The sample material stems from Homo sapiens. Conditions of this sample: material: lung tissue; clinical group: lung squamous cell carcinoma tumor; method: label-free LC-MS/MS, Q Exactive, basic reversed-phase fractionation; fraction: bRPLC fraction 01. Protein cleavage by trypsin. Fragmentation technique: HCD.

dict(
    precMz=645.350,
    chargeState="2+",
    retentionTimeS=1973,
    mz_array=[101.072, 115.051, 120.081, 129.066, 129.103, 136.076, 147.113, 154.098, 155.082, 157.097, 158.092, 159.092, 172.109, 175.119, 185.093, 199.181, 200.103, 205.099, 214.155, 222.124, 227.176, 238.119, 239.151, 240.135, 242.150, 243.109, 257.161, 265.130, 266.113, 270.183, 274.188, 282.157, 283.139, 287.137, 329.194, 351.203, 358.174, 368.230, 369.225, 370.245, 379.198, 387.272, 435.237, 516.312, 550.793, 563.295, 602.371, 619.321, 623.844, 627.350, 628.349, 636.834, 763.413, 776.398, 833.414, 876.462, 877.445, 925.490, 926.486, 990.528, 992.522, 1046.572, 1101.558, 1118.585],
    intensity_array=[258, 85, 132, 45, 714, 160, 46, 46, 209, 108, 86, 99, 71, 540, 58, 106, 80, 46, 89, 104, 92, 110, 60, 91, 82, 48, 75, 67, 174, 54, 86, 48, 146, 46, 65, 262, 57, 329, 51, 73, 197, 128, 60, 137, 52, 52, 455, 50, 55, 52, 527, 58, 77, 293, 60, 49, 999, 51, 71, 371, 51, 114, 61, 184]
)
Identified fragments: 877.445: y7, 175.119: y1, 990.528: y8, 776.398: y6, 101.072: Imm-Q, 1118.585: y9, 283.139: b2-NH3, 516.312: y4, 387.272: y3, 158.092: y1-NH3, 274.188: y2, 257.161: y2-NH3, 370.245: y3-NH3, 172.109: b1, 1101.558: y9-NH3, 636.834: prec-NH3++, 550.793: y9-H2O++, 627.350: y5-H2O, 282.157: b2-H2O
Rank 1: [Carbamyl]-KQITMEELVR
Chance of being right: 99%
Modifications: carbamylation on the N-terminus; Molecular formula: C54H96N16O18S; Theoretical neutral mass: 1288.6809 Da; Share of listed intensity explained: 40%; Bond coverage: 8 of 9; Source protein: Plectin (PLEC, Q15149); Order not fixed by the main ion series: M5-E6